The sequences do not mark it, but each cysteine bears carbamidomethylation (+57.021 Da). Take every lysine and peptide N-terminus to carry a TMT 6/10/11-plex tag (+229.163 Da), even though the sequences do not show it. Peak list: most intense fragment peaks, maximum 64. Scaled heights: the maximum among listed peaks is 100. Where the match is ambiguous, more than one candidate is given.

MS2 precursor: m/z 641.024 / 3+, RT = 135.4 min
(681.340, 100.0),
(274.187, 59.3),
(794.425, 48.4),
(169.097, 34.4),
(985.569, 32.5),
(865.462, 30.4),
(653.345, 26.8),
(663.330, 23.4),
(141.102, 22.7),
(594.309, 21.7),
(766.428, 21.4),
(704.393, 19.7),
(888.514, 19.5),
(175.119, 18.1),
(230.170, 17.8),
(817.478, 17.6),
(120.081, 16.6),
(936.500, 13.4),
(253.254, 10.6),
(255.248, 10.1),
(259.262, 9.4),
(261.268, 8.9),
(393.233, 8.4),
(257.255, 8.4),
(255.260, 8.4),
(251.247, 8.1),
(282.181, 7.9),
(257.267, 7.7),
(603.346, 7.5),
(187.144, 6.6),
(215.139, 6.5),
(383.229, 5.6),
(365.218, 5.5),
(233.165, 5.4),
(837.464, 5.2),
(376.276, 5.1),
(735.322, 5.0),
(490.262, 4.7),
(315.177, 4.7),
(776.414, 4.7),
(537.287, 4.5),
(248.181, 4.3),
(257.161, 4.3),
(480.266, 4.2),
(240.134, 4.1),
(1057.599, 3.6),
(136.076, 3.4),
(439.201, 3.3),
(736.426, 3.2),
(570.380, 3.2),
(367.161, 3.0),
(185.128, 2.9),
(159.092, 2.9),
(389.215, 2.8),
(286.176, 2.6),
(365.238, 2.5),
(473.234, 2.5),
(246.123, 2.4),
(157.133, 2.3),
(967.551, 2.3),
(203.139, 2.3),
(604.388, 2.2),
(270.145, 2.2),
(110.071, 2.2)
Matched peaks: y1 = 175.119, y2 = 274.187, y3 = 389.215, y4 = 490.262, y5 = 603.346, y6 = 704.393, y7 = 817.478, y8 = 888.514, y9 = 985.569, b1 = 393.233, b2 = 480.266, b3 = 537.287, b4 = 594.309, b5 = 681.340, b6 = 794.425, b7 = 865.462, b8 = 936.500, y2-NH3 = 257.161, y4-NH3 = 473.234, y9-H2O = 967.551, b5-H2O = 663.330, b6-H2O = 776.414, a1 = 365.238, a5 = 653.345, a6 = 766.428, a7 = 837.464, int(AP-CO) = 141.102, int(LA-CO) = 157.133, int(AP) = 169.097, int(LA) = 185.128, int(LT-CO) = 187.144, int(LT) = 215.139, int(AAP) = 240.134, int(PAL) = 282.181, int(ALT) = 286.176, int(PALT) = 383.229, Y immonium = 136.076, whole tag = 230.170
Top candidate: YSGGSLAAPALTITDVR - confident, 99%
Mods: only the fixed ones
Elemental formula: C82[13C]4H142N21[15N]O27
Matched intensity: 81%
Bonds covered: 16 of 16
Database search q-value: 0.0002
Protein match: Obscurin-RhoGEF (MGAL_10B050380, A0A8B6D3Z8)
Species: Mytilus galloprovincialis
Observed mass: 1920.050 Da
Order not shown by the fragments: none

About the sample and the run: The sample material stems from Mytilus galloprovincialis. Protein extraction, acetone precipitation, TCEP reduction, iodoacetamide alkylation, trypsin digestion, TMT10plex labelling, multiplexing and pre-fractionation into 8 fractions; LC-ESI-MS/MS on an LTQ Orbitrap Elite. Experimental condition: material: oocytes; multiplexed conditions: seawater control, DMSO 1.5 M, ethylene glycol 1.5 M, each cryoprotectant with flash freezing or monitored slow freezing; fraction: 5. Digestion enzyme: trypsin. These spectra were measured on LTQ Orbitrap Elite.